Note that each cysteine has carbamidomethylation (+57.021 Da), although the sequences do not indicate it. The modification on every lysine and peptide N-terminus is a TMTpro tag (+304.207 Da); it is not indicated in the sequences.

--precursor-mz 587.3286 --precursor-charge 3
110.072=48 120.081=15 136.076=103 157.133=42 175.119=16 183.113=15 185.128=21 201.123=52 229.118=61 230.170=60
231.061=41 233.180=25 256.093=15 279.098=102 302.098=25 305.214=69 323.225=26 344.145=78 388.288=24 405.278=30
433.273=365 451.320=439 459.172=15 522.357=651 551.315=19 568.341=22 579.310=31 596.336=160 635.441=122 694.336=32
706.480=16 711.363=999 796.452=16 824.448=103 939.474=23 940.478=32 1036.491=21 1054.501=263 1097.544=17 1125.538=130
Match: QYDIDDALAK, probability 0.99
Mods: only the fixed ones | Theoretical neutral mass: 1758.9649 Da | Bond coverage: 9 of 9 | Protein match: Plectin isoform X1 (LOC103048428, A0A9F3QTW4) | Protein positions: 4211-4220 | Organism: Python bivittatus
Ion assignments: 711.363 [b3] | 522.357 [y2] | 451.320 [y1] | 433.273 [b1] | 1054.501 [b6] | 596.336 [b2] | 1125.538 [b7] | 635.441 [y3] | 136.076 [Imm-Y] | 824.448 [b4] | 279.098 [int(YD)] | 344.145 [int(DID)] | 305.214 [intact tag] | 229.118 [int(DI)] | 201.123 [int(DI-CO)] | 157.133 [int(AL-CO)] | 231.061 [int(DD)] | 694.336 [b3-NH3] | 579.310 [b2-NH3] | 405.278 [a1] | 302.098 [int(DDA)] | 939.474 [b5] | 568.341 [a2] | 185.128 [int(AL)] | 1036.491 [b6-H2O] | 1097.544 [a7] | 796.452 [a4] | 706.480 [y4] | 459.172 [int(DIDD)]

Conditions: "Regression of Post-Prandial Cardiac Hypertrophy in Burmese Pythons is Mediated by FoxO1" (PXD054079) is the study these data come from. Species of origin: Python bivittatus. Digestion was done with trypsin. The measurements were made on Q Exactive HF-X. The software merged each recognised isotope cluster into one peak at charge 1.